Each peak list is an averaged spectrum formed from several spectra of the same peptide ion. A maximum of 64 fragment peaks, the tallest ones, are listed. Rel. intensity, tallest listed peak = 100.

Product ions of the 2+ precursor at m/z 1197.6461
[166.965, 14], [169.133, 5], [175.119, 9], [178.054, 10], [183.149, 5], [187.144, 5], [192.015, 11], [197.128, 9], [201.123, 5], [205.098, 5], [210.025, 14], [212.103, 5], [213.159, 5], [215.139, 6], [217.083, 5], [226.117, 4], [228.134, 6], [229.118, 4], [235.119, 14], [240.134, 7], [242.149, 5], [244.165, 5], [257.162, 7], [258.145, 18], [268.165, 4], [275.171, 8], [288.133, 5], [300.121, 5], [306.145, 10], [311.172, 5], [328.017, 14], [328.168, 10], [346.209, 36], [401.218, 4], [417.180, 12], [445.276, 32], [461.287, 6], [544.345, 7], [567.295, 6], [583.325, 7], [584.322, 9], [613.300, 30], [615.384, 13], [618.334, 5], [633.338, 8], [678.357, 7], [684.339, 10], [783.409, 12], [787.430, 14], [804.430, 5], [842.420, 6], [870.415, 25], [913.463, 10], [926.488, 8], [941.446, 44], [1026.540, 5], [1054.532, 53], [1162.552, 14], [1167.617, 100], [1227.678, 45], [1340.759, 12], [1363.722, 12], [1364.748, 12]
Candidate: GFTLAGADHAIIPVMLGDAVVAQK, probability 0.99
PTMs: none; Calculated monoisotopic mass: 2393.2777 Da; Organism: Escherichia coli
Peak identities: 169.133 [int. PV-CO]; 187.144 [int. TL-CO]; 197.128 [int. PV]; 205.098 [b2]; 215.139 [int. TL]; 242.149 [int. LAG]; 257.162 [y2-H2O]; 258.145 [y2-NH3]; 275.171 [y2]; 288.133 [b3-H2O]; 306.145 [b3]; 328.168 [int. PVM]; 346.209 [y3]; 401.218 [b4-H2O]; 417.180 [int. MLGD]; 445.276 [y4]; 544.345 [y5]; 613.300 [int. PVMLGD]; 615.384 [y6]; 787.430 [y8]; 804.430 [b16(2+)]; 842.420 [a9]; 870.415 [b9]; 913.463 [a10]; 941.446 [b10]; 1026.540 [a11]; 1054.532 [b11]; 1167.617 [b12]; 1227.678 [y12]; 1340.759 [y13]; 1363.722 [b14]; 1364.748 [b14 M+1]

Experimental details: The biological source of the sample is Escherichia coli. The spectra were recorded with HCD fragmentation.